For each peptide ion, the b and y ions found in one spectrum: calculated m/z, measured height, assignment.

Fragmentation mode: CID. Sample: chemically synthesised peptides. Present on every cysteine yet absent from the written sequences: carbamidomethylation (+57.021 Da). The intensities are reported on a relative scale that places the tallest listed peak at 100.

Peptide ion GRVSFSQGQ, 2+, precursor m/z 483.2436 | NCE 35
#1 147.076/8 (y1)
#2 204.098/31 (y2)
#3 214.130/18 (b2)
#4 274.153/1 (b5++)
#5 313.198/11 (b3)
#6 317.669/1 (b6++)
#7 332.156/9 (y3)
#8 381.698/3 (b7++)
#9 400.230/21 (b4)
#10 410.209/6 (b8++)
#11 419.188/64 (y4)
#12 454.733/9 (y8++)
#13 547.299/100 (b5)
#14 566.257/17 (y5)
#15 634.331/27 (b6)
#16 653.289/12 (y6)
#17 752.357/40 (y7)
#18 762.389/76 (b7)
#19 819.411/45 (b8)

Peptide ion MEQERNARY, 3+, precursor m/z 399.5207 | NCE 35
#1 169.595/1 (y2++)
#2 182.081/2 (y1)
#3 205.113/1 (y3++)
#4 261.090/8 (b2)
#5 262.135/1 (y4++)
#6 337.650/1 (b5++)
#7 338.182/1 (y2)
#8 340.185/4 (y5++)
#9 394.671/1 (b6++)
#10 404.707/3 (y6++)
#11 409.219/1 (y3)
#12 430.190/1 (b7++)
#13 468.736/72 (y7++)
#14 508.241/7 (b8++)
#15 518.192/1 (b4)
#16 523.262/1 (y4)
#17 533.257/100 (y8++)
#18 674.293/1 (b5)
#19 679.363/1 (y5)

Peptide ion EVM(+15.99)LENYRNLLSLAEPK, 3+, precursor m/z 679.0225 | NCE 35
#1 229.118/2 (b2)
#2 244.166/7 (y2)
#3 279.168/1 (y5++)
#4 322.684/1 (y6++)
#5 373.208/12 (y3)
#6 376.154/2 (b3)
#7 379.226/4 (y7++)
#8 444.245/25 (y4)
#9 489.238/2 (b4)
#10 492.790/1 (y9++)
#11 557.329/20 (y5)
#12 570.840/10 (y10++)
#13 583.269/3 (b9++)
#14 618.280/5 (b5)
#15 639.811/18 (b10++)
#16 644.361/100 (y6)
#17 652.372/28 (y11++)
#18 696.353/12 (b11++)
#19 709.394/44 (y12++)
#20 739.869/3 (b12++)
#21 757.445/59 (y7)
#22 773.915/53 (y13++)
#23 830.457/55 (y14++)
#24 831.930/19 (b14++)
#25 870.529/3 (y8)
#26 895.387/2 (b7)
#27 896.451/6 (b15++)
#28 903.975/43 (y15++)
#29 944.977/2 (b16++)
#30 953.509/1 (y16++)
#31 984.572/5 (y9)
#32 1140.674/1 (y10)
#33 1165.531/1 (b9)
#34 1278.615/1 (b10)
#35 1303.737/1 (y11)
#36 1391.699/1 (b11)
#37 1478.731/1 (b12)

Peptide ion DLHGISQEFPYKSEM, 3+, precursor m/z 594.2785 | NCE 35
#1 212.103/1 (b4++)
#2 229.118/1 (b2)
#3 279.101/1 (y2)
#4 312.161/1 (b6++)
#5 329.149/1 (y5++)
#6 366.133/1 (y3)
#7 366.177/1 (b3)
#8 376.190/1 (b7++)
#9 377.676/32 (y6++)
#10 423.199/1 (b4)
#11 440.712/9 (b8++)
#12 451.210/17 (y7++)
#13 494.228/2 (y4)
#14 514.246/62 (b9++)
#15 536.283/7 (b5)
#16 562.772/7 (b10++)
#17 579.760/2 (y9++)
#18 623.276/3 (y10++)
#19 623.315/3 (b6)
#20 644.304/2 (b11++)
#21 657.291/5 (y5)
#22 708.329/4 (y12++)
#23 708.351/4 (b12++)
#24 751.373/6 (b7)
#25 751.867/6 (b13++)
#26 754.344/100 (y6)
#27 776.859/3 (y13++)
#28 816.389/76 (b14++)
#29 833.401/1 (y14++)
#30 880.416/19 (b8)
#31 901.412/6 (y7)
#32 1027.484/14 (b9)
#33 1030.455/1 (y8)
#34 1124.537/1 (b10)
#35 1287.600/1 (b11)

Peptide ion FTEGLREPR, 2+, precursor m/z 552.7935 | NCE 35
#1 175.119/6 (y1)
#2 249.123/1 (b2)
#3 272.172/77 (y2)
#4 279.161/1 (y4++)
#5 352.690/1 (b6++)
#6 364.214/9 (y6++)
#7 378.166/1 (b3)
#8 401.214/1 (y3)
#9 417.211/1 (b7++)
#10 428.735/1 (y7++)
#11 435.187/1 (b4)
#12 465.738/1 (b8++)
#13 479.259/1 (y8++)
#14 548.271/1 (b5)
#15 557.315/1 (y4)
#16 670.399/1 (y5)
#17 704.373/3 (b6)
#18 727.421/1 (y6)
#19 833.415/100 (b7)
#20 856.464/1 (y7)
#21 930.468/2 (b8)
#22 957.511/1 (y8)

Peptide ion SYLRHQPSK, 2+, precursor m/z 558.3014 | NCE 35
#1 230.132/1 (y4++)
#2 234.145/8 (y2)
#3 251.103/5 (b2)
#4 260.648/1 (b4++)
#5 298.661/2 (y5++)
#6 329.177/1 (b5++)
#7 331.198/48 (y3)
#8 364.187/3 (b3)
#9 376.712/3 (y6++)
#10 393.206/15 (b6++)
#11 433.254/14 (y7++)
#12 459.256/15 (y4)
#13 485.249/34 (b8++)
#14 514.785/14 (y8++)
#15 520.288/21 (b4)
#16 596.315/7 (y5)
#17 657.347/32 (b5)
#18 752.416/7 (y6)
#19 785.405/100 (b6)
#20 865.500/5 (y7)
#21 882.458/1 (b7)
#22 969.490/10 (b8)

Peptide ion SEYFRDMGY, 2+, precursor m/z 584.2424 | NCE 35
#1 182.081/19 (y1)
#2 217.082/33 (b2)
#3 239.103/26 (y2)
#4 321.139/1 (y5++)
#5 342.161/1 (b5++)
#6 370.143/6 (y3)
#7 380.145/21 (b3)
#8 399.674/1 (b6++)
#9 465.195/3 (b7++)
#10 476.205/73 (y7++)
#11 485.170/17 (y4)
#12 493.705/27 (b8++)
#13 527.214/9 (b4)
#14 540.726/4 (y8++)
#15 641.271/27 (y5)
#16 683.315/13 (b5)
#17 788.340/52 (y6)
#18 798.342/9 (b6)
#19 929.382/53 (b7)
#20 951.403/100 (y7)
#21 986.404/48 (b8)
#22 1080.446/1 (y8)

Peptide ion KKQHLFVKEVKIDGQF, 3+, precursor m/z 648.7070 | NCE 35
#1 193.132/1 (b3++)
#2 257.197/3 (b2)
#3 294.145/1 (y2)
#4 318.203/5 (b5++)
#5 351.166/2 (y3)
#6 354.190/1 (y6++)
#7 385.256/4 (b3)
#8 391.737/5 (b6++)
#9 441.271/21 (b7++)
#10 466.193/2 (y4)
#11 468.245/1 (y8++)
#12 505.319/27 (b8++)
#13 522.315/7 (b4)
#14 532.293/16 (y9++)
#15 569.840/16 (b9++)
#16 579.277/13 (y5)
#17 581.827/20 (y10++)
#18 619.374/28 (b10++)
#19 635.399/8 (b5)
#20 655.361/2 (y11++)
#21 683.422/12 (b11++)
#22 707.372/12 (y6)
#23 711.903/7 (y12++)
#24 739.964/21 (b12++)
#25 780.433/15 (y13++)
#26 782.467/12 (b6)
#27 797.477/56 (b13++)
#28 806.441/16 (y7)
#29 825.988/30 (b14++)
#30 844.462/27 (y14++)
#31 881.536/47 (b7)
#32 890.017/100 (b15++)
#33 908.509/86 (y15++)
#34 935.483/29 (y8)
#35 1009.631/2 (b8)
#36 1063.578/11 (y9)
#37 1138.673/1 (b9)
#38 1162.647/3 (y10)
#39 1237.742/2 (b10)
#40 1309.715/1 (y11)
#41 1422.799/1 (y12)
#42 1559.858/1 (y13)
#43 1650.969/1 (b14)